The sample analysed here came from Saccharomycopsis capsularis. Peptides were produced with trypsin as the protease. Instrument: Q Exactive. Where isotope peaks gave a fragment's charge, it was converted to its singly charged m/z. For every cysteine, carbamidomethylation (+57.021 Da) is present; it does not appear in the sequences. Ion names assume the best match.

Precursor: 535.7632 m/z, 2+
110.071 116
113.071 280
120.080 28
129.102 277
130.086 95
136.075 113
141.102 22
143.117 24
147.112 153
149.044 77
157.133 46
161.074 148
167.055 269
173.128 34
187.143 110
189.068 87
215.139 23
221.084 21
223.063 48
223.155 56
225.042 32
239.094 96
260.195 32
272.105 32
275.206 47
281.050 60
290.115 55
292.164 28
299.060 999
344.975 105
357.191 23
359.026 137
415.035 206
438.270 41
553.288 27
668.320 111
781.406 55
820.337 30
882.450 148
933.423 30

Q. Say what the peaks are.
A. 147.112 = y1 +K, 275.206 = y2 +K, 438.270 = y3 +Y, 668.320 = y5 +DD, 781.406 = y6 +L, 882.450 = y7 +T, 189.068 = b2 +GM, 290.115 = b3 +T, 129.102 = y1-H2O, 130.086 = y1-NH3, 272.105 = b3-H2O, 161.074 = a2, 136.075 = imm Y

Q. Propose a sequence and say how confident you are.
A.
1. GMTLDDYKK, high, 99%

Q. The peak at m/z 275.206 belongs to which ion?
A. m/z 275.206 represents y2, namely the last 2 residues (KK), charge 1+.

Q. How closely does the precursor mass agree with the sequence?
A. With a calculated m/z of 535.7630, the error comes to +0.4 ppm.

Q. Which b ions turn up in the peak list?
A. b2 and b3.